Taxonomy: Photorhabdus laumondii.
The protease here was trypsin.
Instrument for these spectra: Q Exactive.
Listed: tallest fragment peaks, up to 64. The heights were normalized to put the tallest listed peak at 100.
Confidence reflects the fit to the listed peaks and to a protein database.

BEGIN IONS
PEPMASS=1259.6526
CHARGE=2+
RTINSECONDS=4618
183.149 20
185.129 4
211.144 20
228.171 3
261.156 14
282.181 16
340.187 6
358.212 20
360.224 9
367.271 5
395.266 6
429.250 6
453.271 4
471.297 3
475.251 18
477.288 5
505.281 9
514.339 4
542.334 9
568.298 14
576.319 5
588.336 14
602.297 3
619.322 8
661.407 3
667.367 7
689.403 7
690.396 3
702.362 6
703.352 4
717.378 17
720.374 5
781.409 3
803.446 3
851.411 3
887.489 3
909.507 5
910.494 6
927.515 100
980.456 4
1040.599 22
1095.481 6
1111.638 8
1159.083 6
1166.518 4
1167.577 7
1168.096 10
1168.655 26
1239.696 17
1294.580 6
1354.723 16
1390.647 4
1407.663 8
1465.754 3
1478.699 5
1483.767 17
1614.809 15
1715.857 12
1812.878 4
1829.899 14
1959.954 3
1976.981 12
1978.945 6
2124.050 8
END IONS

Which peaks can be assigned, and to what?
y2 at 261.156 | y3 at 360.224 | y4 at 475.251 | y5 at 588.336 | y6 at 717.378 | y8 at 927.515 | y9 at 1040.599 | y10 at 1111.638 | y11 at 1168.655 | y12 at 1239.696 | y13 at 1354.723 | y14 at 1483.767 | y15 at 1614.809 | y16 at 1715.857 | y17 at 1829.899 | y18 at 1976.981 | y19 at 2124.050 | b2 at 185.129 | b3 at 282.181 | b4 at 395.266 | b5 at 542.334 | b6 at 689.403 | b7 at 803.446 | b13 at 1407.663 | b14 at 1478.699 | y8-18 at 909.507 | y8-17 at 910.494 | y11-17^2 at 576.319 | y14-18 at 1465.754 | y17-17 at 1812.878 | y18-17 at 1959.954 | y21-17^2 at 1159.083 | b13-17 at 1390.647 | a4 at 367.271 | a5 at 514.339 | a6 at 661.407 | internal PI-28 at 183.149 | internal PI at 211.144 | internal PIE at 340.187 | internal PIF at 358.212 | internal APIF at 429.250 | internal LPIE at 453.271 | internal PIFF at 505.281 | internal PIELD at 568.298 | internal PIFFN at 619.322 | internal PIELDV at 667.367 | internal PIFFNT at 720.374 | b6 M+1 at 690.396

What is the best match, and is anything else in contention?
IAPIFFNTMEDAGALPIELDVNK
Certainty: 99%

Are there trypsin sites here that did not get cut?
None were missed.

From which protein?
Aconitate hydratase B (acnB, A0A6L9JHQ3), residues 278 to 300.

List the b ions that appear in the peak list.
b2, b3, b4, b5, b6, b7, b13 and b14.

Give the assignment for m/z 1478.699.
The peak at m/z 1478.699 comes from b14, that is, the first 14 residues (IAPIFFNTMEDAGA), charge 1+.